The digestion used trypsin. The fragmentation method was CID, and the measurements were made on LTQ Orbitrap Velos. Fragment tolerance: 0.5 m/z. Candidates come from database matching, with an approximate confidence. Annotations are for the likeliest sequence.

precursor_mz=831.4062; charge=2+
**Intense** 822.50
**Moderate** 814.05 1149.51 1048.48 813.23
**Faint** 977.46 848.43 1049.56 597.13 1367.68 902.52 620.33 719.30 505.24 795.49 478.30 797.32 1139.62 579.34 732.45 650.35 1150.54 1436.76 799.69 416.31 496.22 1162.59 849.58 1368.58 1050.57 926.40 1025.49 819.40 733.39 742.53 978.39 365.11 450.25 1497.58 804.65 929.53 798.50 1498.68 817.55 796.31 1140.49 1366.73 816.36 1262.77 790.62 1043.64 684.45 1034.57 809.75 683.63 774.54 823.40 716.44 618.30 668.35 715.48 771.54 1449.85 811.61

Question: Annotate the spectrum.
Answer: 505.24 -> y4, 620.33 -> y5 +D, 719.30 -> y6 +V, 848.43 -> y7 +E, 977.46 -> y8 +E, 1048.48 -> y9 +A, 1149.51 -> y10 +T, 1436.76 -> y13 +SSL, 496.22 -> b5-NH3, 597.13 -> b6-NH3, 797.32 -> b8-NH3, 926.40 -> b9-NH3, 1025.49 -> b10-NH3, 1139.62 -> b11-H2O, 1367.68 -> b13-NH3, 1497.58 -> b14-H2O, 822.50 -> prec-H2O++, 798.50 -> b8-NH3 iso1, 849.58 -> y7 iso1, 978.39 -> y8 iso1, 1049.56 -> y9 iso1, 1150.54 -> y10 iso1, 1368.58 -> b13-NH3 iso1

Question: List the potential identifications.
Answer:
1. QPSSLTAEEVDNIMK (confidence 0.99)

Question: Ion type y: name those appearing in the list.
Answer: y4, y5, y6, y7, y8, y9, y10 and y13.

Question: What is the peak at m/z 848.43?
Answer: Ion: y7. m/z: 848.43. Corresponds to the last 7 residues (EVDNIMK), charge 1+.

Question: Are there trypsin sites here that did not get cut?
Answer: No missed sites.